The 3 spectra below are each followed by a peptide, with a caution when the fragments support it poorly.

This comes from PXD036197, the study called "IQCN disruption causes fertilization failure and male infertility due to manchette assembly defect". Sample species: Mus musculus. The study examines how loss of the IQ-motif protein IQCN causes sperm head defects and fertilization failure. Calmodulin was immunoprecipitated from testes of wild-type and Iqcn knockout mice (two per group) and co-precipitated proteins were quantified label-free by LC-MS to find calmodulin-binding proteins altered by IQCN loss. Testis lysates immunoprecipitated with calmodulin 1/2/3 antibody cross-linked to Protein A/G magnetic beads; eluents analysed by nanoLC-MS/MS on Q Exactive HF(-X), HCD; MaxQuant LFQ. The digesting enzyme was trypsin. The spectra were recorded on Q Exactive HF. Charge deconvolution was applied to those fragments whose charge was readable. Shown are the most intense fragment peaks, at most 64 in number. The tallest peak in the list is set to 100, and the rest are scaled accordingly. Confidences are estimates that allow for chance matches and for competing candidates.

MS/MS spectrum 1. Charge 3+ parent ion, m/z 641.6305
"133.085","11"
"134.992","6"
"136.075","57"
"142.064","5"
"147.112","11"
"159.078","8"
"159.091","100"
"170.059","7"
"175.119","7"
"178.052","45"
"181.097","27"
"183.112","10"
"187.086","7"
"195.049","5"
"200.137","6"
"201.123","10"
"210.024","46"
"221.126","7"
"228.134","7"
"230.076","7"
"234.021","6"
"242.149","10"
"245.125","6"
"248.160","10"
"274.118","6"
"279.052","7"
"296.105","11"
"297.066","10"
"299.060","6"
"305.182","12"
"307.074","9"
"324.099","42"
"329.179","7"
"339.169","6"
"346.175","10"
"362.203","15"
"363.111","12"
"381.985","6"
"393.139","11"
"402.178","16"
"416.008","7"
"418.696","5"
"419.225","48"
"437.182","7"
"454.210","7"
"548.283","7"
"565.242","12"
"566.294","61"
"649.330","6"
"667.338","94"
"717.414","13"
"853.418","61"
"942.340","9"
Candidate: YC[Carbamidomethyl]LQYASSPWTFGGGTK
Estimated probability: 99%
Cleavages seen: 11 of 16
Precursor neutral mass: 1921.870 Da
Peptide ends: one end was not made by the enzyme
Identified fragments: y1 +K (147.112) | y2 +T (248.160) | y3 +G (305.182) | y4 +G (362.203) | y5 +G (419.225) | y6 +F (566.294) | y7 +T (667.338) | y8 +W (853.418) | b2 +YC[Carbamidomethyl] (324.099) | b3 +L (437.182) | b4 +Q (565.242) | y6-H2O (548.283) | y7-H2O (649.330) | y8-NH3^2 (418.696) | a2 (296.105) | int(LQ) (242.149) | int(C[Carbamidomethyl]LQ) (402.178) | imm Y (136.075) | imm W (159.091)

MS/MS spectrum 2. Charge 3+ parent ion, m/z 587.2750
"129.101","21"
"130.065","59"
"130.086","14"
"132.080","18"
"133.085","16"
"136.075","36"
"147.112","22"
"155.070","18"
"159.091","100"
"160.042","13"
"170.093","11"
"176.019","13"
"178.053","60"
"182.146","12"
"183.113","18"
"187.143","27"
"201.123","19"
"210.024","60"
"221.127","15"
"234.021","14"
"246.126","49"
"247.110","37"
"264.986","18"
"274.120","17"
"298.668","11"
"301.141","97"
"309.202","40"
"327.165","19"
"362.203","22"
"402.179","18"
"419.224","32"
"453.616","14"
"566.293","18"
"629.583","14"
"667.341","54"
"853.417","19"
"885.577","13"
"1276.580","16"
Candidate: C[Carbamidomethyl]LQYASSPWTFGGGTK
Estimated probability: 99%
Cleavages seen: 8 of 15
Precursor neutral mass: 1758.803 Da
Peptide ends: one end was not made by the enzyme
Identified fragments: y1 +K (147.112) | y4 +GGT (362.203) | y5 +G (419.224) | y6 +F (566.293) | y7 +T (667.341) | y8 +W (853.417) | b2 +C[Carbamidomethyl]L (274.120) | b3 +Q (402.179) | y1-H2O (129.101) | y1-NH3 (130.086) | a2 (246.126) | imm Y (136.075) | imm W (159.091)

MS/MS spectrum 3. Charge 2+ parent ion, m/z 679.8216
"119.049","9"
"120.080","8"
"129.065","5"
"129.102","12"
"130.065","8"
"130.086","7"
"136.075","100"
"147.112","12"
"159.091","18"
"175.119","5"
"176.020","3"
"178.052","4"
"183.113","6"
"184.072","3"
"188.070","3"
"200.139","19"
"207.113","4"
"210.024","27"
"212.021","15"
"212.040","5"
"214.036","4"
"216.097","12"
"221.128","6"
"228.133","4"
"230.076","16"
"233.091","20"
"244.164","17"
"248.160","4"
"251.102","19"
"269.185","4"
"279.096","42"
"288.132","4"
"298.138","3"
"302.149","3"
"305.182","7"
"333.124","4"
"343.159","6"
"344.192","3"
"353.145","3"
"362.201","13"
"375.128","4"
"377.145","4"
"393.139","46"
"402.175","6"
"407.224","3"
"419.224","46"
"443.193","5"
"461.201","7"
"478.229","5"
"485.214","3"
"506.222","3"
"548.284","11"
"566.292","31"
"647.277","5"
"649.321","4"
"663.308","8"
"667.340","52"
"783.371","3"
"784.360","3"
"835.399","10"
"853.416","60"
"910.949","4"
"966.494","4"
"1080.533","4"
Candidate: YASSPWTFGGGTK
Estimated probability: 75%
Also possible: YSASPWTFGGGTK - 20%
Two adjacent residues could be the other way round.
Precursor neutral mass: 1357.629 Da
Identified fragments (top candidate): y1 +K (147.112) | y2 +T (248.160) | y3 +G (305.182) | y4 +G (362.201) | y5 +G (419.224) | y6 +F (566.292) | y7 +T (667.340) | y8 +W (853.416) | b5 (506.222) | y1-H2O (129.102) | y1-NH3 (130.086) | y4-H2O (344.192) | y6-H2O (548.284) | a2 (207.113) | a5 (478.229) | int(GGT) (216.097) | int(WT) (288.132) | int(ASSP) (343.159) | imm F (120.080) | imm Y (136.075) | imm W (159.091)